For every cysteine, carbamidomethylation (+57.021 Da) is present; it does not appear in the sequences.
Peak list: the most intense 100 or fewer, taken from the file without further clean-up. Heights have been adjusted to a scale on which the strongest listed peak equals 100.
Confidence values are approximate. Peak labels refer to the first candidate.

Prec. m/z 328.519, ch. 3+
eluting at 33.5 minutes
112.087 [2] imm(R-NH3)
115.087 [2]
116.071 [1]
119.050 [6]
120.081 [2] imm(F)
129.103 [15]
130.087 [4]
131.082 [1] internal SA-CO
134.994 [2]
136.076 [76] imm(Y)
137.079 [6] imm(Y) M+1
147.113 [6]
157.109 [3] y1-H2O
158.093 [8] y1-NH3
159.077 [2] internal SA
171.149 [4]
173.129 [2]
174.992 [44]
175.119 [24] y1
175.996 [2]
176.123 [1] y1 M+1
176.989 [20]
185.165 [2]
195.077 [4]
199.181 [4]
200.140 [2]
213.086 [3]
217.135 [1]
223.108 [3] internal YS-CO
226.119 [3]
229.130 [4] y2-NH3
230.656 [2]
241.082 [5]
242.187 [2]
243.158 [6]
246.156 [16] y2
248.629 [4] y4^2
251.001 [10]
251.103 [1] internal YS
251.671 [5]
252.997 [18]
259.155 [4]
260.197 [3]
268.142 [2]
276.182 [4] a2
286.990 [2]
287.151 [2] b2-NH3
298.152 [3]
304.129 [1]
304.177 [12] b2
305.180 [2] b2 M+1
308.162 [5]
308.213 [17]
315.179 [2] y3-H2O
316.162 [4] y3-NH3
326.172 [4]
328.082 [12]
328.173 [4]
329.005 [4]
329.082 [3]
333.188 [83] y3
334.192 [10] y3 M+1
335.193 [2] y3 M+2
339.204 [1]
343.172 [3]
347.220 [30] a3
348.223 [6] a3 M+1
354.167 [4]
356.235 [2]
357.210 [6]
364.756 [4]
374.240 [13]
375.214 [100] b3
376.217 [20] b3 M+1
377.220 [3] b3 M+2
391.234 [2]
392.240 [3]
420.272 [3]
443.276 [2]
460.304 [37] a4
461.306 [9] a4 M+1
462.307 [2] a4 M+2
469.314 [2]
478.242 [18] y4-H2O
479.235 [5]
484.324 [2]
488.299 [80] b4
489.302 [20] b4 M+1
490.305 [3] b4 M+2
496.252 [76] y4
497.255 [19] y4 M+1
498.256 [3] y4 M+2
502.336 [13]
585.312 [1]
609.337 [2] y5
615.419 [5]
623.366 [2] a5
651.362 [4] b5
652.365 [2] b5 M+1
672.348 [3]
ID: RFAIYSAR (confidence 99%)
Mods: none
Molecular formula: C45H70N14O11
Calculated monoisotopic mass: 982.5348 Da
Share of listed intensity explained: 69%
Precursor neutral mass: 982.535 Da

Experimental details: The sample under study is from Homo sapiens. Digest: trypsin. How were the ions fragmented? By HCD.